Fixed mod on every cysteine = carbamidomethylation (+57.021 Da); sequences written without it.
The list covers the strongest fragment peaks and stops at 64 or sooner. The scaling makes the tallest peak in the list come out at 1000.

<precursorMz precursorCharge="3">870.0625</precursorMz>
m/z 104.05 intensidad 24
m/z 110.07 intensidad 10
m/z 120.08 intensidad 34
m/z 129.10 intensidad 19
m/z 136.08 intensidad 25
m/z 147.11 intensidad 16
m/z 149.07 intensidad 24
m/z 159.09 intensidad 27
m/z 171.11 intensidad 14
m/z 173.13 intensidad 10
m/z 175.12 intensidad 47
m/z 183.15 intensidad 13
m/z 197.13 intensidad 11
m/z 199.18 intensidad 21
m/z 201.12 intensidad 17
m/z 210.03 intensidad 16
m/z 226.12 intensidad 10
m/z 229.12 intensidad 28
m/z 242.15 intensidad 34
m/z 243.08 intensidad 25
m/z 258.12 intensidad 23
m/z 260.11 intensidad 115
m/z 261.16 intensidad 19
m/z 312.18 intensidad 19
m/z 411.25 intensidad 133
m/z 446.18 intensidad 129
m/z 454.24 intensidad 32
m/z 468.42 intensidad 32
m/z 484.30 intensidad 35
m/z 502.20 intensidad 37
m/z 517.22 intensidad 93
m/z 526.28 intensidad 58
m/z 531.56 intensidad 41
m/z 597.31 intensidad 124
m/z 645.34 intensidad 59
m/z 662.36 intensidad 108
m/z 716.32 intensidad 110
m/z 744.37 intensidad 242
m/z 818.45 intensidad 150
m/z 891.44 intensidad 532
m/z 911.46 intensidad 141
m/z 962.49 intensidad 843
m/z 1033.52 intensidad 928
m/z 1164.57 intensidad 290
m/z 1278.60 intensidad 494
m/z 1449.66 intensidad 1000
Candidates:
  MQWALADDEVGNNMAAFFADVHR: 99%
Molecular formula: C114H166N32O35S2
Monoisotopic mass: 2607.1635 Da
Mass error: +0.8 ppm
Intensity explained: 86%
Protein: Glycosyl hydrolase family 13 catalytic domain-containing protein (PPAR00522_LOCUS14248, A0A7S0YJE6)
Residues: 649-671
Annotated peaks: y_1+ = 175.12, y_2+ = 312.18, y_3+ = 411.25, y_4+ = 526.28, y_5+ = 597.31, y_6+ = 744.37, y_7+ = 891.44, y_8+ = 962.49, y_9+ = 1033.52, y_10+ = 1164.57, y_11+ = 1278.60, y_13+ = 1449.66, b_2+ = 260.11, b_3+ = 446.18, b_4+ = 517.22, y_13-H2O++ = 716.32, b_2-NH3+ = 243.08, internal EV-CO = 201.12, internal EV = 229.12, internal WA = 258.12, imm M = 104.05, imm H = 110.07, imm F = 120.08, imm W = 159.09

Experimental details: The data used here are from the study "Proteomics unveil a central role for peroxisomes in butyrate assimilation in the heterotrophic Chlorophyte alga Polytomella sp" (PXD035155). The sample analysed here came from Polytomella sp. SAG 198.80. Conditions of this sample: strain: SAG 198.80; material: cells; medium: HBP medium with butyrate (1 gC/L); time: exponential growth phase. Proteins were proteolysed with trypsin. The mass spectrometer was Q Exactive HF.